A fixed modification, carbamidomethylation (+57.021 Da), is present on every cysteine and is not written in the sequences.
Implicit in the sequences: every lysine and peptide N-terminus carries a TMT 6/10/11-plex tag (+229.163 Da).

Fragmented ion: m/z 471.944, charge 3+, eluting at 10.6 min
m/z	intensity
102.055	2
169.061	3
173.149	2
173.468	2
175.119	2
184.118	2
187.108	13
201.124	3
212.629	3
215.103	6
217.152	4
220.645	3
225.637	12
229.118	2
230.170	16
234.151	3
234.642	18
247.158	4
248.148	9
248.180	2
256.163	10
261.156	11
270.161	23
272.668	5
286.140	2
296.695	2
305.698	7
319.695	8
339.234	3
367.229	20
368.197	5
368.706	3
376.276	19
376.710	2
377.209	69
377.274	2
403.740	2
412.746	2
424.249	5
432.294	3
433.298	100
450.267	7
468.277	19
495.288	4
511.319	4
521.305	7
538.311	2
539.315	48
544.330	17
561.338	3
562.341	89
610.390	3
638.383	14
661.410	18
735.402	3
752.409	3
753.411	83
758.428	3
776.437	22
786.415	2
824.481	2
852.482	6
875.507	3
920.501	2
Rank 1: HTAVDVEGK (99%)
PTMs: only the fixed ones
Elemental formula: C56[13C]8H106N14[15N]2O19
Calculated mass: 1412.8029 Da
Backbone bonds with an ion: 8 of 8
From protein: glutamate--tRNA ligase (CHLRE_11g467547v5, A8JF35)
Taxon: Chlamydomonas reinhardtii
Residues the ladder does not order: none
Fragment matches:
m/z 376.276: y1 +K
m/z 433.298: y2 +G
m/z 217.152: y2++
m/z 562.341: y3 +E
m/z 661.410: y4 +V
m/z 776.437: y5 +D
m/z 875.507: y6 +V
m/z 367.229: b1 +H
m/z 184.118: b1++
m/z 468.277: b2 +T
m/z 234.642: b2++
m/z 539.315: b3 +A
m/z 270.161: b3++
m/z 638.383: b4 +V
m/z 319.695: b4++
m/z 753.411: b5 +D
m/z 377.209: b5++
m/z 852.482: b6 +V
m/z 544.330: y3-H2O
m/z 272.668: y3-H2O++
m/z 758.428: y5-H2O
m/z 450.267: b2-H2O
m/z 225.637: b2-H2O++
m/z 521.305: b3-H2O
m/z 261.156: b3-H2O++
m/z 735.402: b5-H2O
m/z 339.234: a1
m/z 511.319: a3
m/z 610.390: a4
m/z 824.481: a6
m/z 187.108: int VD-CO
m/z 201.124: int VE-CO
m/z 215.103: int VD
m/z 229.118: int VE
m/z 286.140: int AVD
m/z 102.055: imm E
m/z 230.170: intact tag

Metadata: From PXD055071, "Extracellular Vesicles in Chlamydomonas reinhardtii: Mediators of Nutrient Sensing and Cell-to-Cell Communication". Sample from Chlamydomonas reinhardtii. Conditions of this sample: material: extracellular vesicles from culture medium. Digestion protease: trypsin. Acquisition details: instrument Orbitrap Fusion, fragmentation HCD.